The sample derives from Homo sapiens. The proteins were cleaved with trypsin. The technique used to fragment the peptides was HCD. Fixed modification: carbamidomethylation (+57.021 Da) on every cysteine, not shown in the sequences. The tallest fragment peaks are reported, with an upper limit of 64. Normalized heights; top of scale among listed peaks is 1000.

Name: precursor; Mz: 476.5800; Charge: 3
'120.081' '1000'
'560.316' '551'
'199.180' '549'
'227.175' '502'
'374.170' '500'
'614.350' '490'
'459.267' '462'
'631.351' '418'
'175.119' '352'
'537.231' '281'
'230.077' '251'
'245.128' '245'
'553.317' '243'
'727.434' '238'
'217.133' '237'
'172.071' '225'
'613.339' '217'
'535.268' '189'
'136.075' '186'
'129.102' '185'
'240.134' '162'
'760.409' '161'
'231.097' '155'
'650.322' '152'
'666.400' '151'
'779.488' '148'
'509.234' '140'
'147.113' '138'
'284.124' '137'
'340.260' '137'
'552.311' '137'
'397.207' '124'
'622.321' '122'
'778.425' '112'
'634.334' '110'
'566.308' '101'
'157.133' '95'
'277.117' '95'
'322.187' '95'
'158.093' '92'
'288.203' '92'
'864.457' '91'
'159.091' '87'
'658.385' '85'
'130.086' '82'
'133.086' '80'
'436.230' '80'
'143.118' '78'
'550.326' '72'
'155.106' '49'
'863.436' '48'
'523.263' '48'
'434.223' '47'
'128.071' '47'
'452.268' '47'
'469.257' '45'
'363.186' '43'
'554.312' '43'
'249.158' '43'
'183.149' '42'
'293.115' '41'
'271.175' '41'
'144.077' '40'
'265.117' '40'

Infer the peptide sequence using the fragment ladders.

The precursor appears at m/z 476.5800 with charge 3+; its neutral mass is 1426.718 Da.

y-ion series, C-terminus onward, starting at 19.018 (water plus a proton):
y1 175.119: +156.101 = R
y2 288.203: +113.084 = L/I
y4 459.267: +171.064 = perhaps G + N (order unknown)
y5 560.316: +101.049 = T
y6 631.351: +71.035 = A
y7 778.425: +147.074 = F
What remains between the final y ion and the whole peptide (MH+)? 649.30 = a gap (residues unknown)

b series (read from the N-terminus; start 1.007, a proton):
b2 245.128: +244.121 = perhaps F + P, or L/I + M (order unknown)
b3 374.170: +129.042 = E
b4 537.231: +163.061 = Y
b5 650.322: +113.091 = L/I

The steps fix <244.121>EYLFAT<171.064>LR, where a mass stands for residues that they leave open. Any L could be I.

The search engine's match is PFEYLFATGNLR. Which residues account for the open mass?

244.121: PF, 244.121 by calculation
171.064: GN, 171.064 by calculation
Calculated mass 1426.725 Da; observed 1426.718 Da.

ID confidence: 0.99
Peak annotations: 120.08 = imm(F), 560.32 = y5, 374.17 = b3, 459.27 = y4, 631.35 = y6, 175.12 = y1, 537.23 = b4, 245.13 = b2, 217.13 = a2, 172.07 = internal GN, 613.34 = y6-H2O, 136.08 = imm(Y), 760.41 = y7-H2O, 650.32 = b5, 622.32 = a5, 778.43 = y7, 277.12 = internal FE, 158.09 = y1-NH3, 288.20 = y2, 293.12 = internal EY, 271.18 = y2-NH3, 144.08 = internal GN-CO, 265.12 = internal EY-CO